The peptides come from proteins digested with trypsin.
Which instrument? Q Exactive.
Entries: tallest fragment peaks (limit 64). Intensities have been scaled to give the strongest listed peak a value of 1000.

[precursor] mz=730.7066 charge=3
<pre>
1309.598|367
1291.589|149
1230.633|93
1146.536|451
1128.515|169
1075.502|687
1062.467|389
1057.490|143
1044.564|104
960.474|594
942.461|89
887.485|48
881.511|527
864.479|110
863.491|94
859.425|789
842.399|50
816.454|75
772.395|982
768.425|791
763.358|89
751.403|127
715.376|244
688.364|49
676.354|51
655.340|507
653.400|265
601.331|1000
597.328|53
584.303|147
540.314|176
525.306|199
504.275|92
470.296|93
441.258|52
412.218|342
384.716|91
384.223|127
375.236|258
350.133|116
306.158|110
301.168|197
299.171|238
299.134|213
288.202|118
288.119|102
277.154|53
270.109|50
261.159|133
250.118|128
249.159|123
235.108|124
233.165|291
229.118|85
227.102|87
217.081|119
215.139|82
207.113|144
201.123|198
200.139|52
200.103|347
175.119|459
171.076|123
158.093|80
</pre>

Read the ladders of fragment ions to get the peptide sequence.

Precursor: m/z 730.7066; charge: 3+; neutral mass: 2189.098 Da.

Take water plus a proton (19.018) as the start and read the y series from the C-terminus:
y1 175.119: +156.101 = R
y2 288.202: +113.083 = L/I
y3 375.236: +87.034 = S
y4 504.275: +129.039 = E
y5 601.331: +97.056 = P
y6 715.376: +114.045 = N
y7 772.395: +57.019 = G
y8 859.425: +87.030 = S
y9 960.474: +101.049 = T
y10 1075.502: +115.028 = D
y11 1146.536: +71.034 = A
y12 1309.598: +163.062 = Y
Final y -> MH+: 880.51 = a gap, not read here

Stepping through the b ions from the N-terminus, beginning from a proton (1.007):
b2 229.118: +228.111 = tentatively D + L/I, or E + V, or M + P, order unknown
b? 655.340: +426.222 = a gap, not read here
b? 768.425: +113.085 = L/I
b? 881.511: +113.086 = L/I
b? 1044.564: +163.053 = Y
b? 1230.633: +186.069 = tentatively W, or A + D, or E + G, order unknown

That gives (228.111 Da)(426.222 Da)LLYADTSGNPESLR; these steps do not settle the rest. L is written for L/I.

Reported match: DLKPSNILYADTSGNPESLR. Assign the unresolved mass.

- DL: calculated 228.111, observed 228.111
- KPSN: calculated 426.223, observed 426.222
The whole peptide comes to 2189.096 Da, against 2189.098 measured.

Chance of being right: 0.99
Ion assignments: y1 +R (175.119), y2 +L (288.202), y3 +S (375.236), y4 +E (504.275), y5 +P (601.331), y5^2+ (301.168), y6 +N (715.376), y7 +G (772.395), y8 +S (859.425), y9 +T (960.474), y10 +D (1075.502), y11 +A (1146.536), y12 +Y (1309.598), b2 +DL (229.118), b6 (655.340), b7 +I (768.425), b7^2+ (384.716), b8 +L (881.511), b8^2+ (441.258), b9 +Y (1044.564), b11 +AD (1230.633), y1-NH3 (158.093), y5-NH3 (584.303), y8-NH3 (842.399), y9-H2O (942.461), y10-H2O (1057.490), y12-H2O (1291.589), b7-NH3 (751.403), b8-H2O (863.491), b8-NH3 (864.479), a2 (201.123), internal YA-CO (207.113), internal DT (217.081), internal PE (227.102), internal YA (235.108), internal LY-CO (249.159), internal ADT-H2O (270.109), internal LY (277.154), internal ADT (288.119), internal PSN (299.134), internal YAD (350.133), internal PSNI (412.218), internal PSNIL (525.306), internal PSNILY (688.364)